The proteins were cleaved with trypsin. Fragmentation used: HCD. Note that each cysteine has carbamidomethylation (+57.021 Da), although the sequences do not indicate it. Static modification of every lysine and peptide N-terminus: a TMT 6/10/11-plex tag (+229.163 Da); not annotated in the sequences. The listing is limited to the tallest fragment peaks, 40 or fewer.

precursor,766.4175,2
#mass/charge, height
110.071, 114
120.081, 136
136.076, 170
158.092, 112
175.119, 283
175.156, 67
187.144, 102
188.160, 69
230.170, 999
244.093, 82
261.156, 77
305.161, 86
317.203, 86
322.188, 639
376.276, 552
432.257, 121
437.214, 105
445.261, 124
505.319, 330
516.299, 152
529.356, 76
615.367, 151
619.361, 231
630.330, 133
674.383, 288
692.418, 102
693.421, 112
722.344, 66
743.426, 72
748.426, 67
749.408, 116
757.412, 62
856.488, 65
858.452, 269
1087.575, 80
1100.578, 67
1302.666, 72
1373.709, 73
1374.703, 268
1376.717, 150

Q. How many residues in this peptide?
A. A total of 12 residues.

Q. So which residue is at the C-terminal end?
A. Arginine, written R.

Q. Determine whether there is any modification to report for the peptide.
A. None.

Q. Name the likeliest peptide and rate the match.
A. SQAVQDLESLGR
Confidence: 99%

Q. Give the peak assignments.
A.
- 158.092: y1-NH3
- 175.119: y1
- 230.170: intact tag
- 317.203: b1
- 432.257: y4
- 445.261: b2
- 516.299: b3
- 615.367: b4
- 674.383: y6
- 743.426: b5
- 757.412: p-H2O 2+
- 858.452: b6
- 1087.575: y10
- 1100.578: b8